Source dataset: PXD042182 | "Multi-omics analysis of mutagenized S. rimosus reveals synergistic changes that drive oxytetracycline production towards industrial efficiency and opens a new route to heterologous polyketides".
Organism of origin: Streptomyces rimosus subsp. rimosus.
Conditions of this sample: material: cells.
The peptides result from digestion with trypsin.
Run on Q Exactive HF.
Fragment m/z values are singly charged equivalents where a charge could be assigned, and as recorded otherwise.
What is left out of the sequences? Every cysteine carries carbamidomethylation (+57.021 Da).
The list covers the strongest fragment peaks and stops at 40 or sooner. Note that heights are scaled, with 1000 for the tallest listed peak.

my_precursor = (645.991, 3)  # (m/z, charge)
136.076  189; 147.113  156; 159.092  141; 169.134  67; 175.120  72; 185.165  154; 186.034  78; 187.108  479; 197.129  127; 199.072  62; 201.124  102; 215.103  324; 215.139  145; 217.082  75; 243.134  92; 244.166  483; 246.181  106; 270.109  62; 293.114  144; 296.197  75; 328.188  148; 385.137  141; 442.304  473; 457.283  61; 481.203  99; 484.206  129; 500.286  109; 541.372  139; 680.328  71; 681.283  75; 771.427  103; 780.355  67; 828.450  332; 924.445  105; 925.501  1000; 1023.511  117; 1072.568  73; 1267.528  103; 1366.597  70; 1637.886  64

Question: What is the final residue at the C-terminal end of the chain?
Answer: K (lysine).

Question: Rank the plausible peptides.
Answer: ELLSEYEFPGDDVPVVK - 0.99

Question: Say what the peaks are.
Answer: 925.501 y9, 187.108 int. DV-CO, 442.304 y4, 828.450 y8, 215.103 int. DV, 136.076 Y immonium, 147.113 y1, 215.139 a2, 293.114 int. EY, 385.137 int. PGDD, 541.372 y5, 484.206 int. PGDDV, 197.129 int. VP, 246.181 y2, 771.427 y7, 201.124 int. LS, 243.134 b2, 296.197 int. VPV, 217.082 int. SE, 1072.568 y10, 169.134 int. VP-CO, 199.072 int. SE-H2O, 270.109 int. PGD

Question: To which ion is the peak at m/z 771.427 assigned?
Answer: mz=771.427; ion=y7; description=the last 7 residues (DDVPVVK), charge 1+